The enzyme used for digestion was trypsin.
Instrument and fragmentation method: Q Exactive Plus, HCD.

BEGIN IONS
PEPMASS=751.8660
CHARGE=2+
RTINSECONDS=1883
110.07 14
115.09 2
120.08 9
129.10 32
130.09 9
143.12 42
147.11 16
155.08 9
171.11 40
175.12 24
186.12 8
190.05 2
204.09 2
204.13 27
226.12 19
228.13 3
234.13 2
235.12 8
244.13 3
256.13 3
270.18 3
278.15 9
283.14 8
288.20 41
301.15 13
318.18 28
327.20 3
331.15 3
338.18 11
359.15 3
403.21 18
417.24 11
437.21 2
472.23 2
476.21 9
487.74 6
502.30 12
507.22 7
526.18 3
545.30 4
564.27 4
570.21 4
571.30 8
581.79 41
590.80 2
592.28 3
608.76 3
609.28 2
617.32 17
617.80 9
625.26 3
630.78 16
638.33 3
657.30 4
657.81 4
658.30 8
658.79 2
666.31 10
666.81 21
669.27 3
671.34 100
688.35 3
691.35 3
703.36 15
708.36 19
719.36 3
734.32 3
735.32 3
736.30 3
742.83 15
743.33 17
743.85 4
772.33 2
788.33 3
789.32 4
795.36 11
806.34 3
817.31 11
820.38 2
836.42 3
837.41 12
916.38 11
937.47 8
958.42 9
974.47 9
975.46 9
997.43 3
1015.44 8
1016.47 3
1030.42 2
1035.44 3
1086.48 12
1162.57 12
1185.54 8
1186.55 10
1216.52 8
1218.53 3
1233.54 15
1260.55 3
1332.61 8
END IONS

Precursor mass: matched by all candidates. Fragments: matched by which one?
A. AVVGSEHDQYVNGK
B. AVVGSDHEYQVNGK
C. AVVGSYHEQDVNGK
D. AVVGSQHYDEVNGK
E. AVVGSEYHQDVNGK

Which one? B, AVVGSDHEYQVNGK. Number of matched b and y ions: 14 for A, 20 for B, 12 for C, 12 for D and 12 for E.

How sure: 99%
Matched peaks:
110.07 Imm-H
129.10 y1-H2O
130.09 y1-NH3
143.12 a2
147.11 y1
171.11 b2
186.12 y2-H2O
204.13 y2
226.12 internal VGS-H2O
244.13 internal VGS
270.18 b3
301.15 y3-NH3
318.18 y3
327.20 b4
359.15 internal VGSD
417.24 y4
487.74 y8 2+
545.30 y5
608.76 y11-NH3 2+
657.81 y12-H2O 2+
658.30 y12-NH3 2+
666.31 b7
666.81 y12 2+
708.36 y6
795.36 b8
820.38 y7-NH3
837.41 y7
958.42 b9
974.47 y8
975.46 y8 iso1
1086.48 b10
1185.54 b11
1186.55 b11 iso1
1216.52 y11-NH3
1233.54 y11
1332.61 y12